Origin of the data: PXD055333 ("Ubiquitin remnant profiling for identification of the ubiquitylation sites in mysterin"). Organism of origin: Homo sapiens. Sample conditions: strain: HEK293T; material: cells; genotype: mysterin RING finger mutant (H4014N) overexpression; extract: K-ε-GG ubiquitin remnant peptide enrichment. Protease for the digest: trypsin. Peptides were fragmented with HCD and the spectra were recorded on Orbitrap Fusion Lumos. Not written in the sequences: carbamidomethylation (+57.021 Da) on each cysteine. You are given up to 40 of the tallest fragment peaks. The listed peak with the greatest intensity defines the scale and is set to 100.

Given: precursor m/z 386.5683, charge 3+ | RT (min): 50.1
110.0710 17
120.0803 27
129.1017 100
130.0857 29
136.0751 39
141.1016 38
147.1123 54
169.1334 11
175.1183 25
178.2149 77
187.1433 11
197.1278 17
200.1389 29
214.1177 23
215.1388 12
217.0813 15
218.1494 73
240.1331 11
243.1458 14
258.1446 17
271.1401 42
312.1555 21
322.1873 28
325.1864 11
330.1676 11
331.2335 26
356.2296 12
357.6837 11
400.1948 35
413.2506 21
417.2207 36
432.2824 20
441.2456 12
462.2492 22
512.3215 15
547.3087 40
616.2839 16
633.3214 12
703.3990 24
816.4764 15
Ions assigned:
129.1017 → y1-H2O
130.0857 → y1-NH3
147.1123 → y1
200.1389 → y2-H2O
218.1494 → y2
312.1555 → int. DTI-H2O
325.1864 → b2-NH3
330.1676 → int. DTI
331.2335 → y3
413.2506 → int. K[GG]LG
432.2824 → y4
512.3215 → b4
547.3087 → y5
703.3990 → y7
816.4764 → y8
Top hit: VK[GG]LGVDTIAK [99%]
Modifications: a diglycine remnant of ubiquitin on K2
Precursor mass error: +1.3 ppm
From protein: UBX domain-containing protein 6 (UBXN6, Q9BZV1)
Location: 171-180
Species: Homo sapiens
Neutral mass: 1156.683 Da
Order not shown by the fragments: V1-K2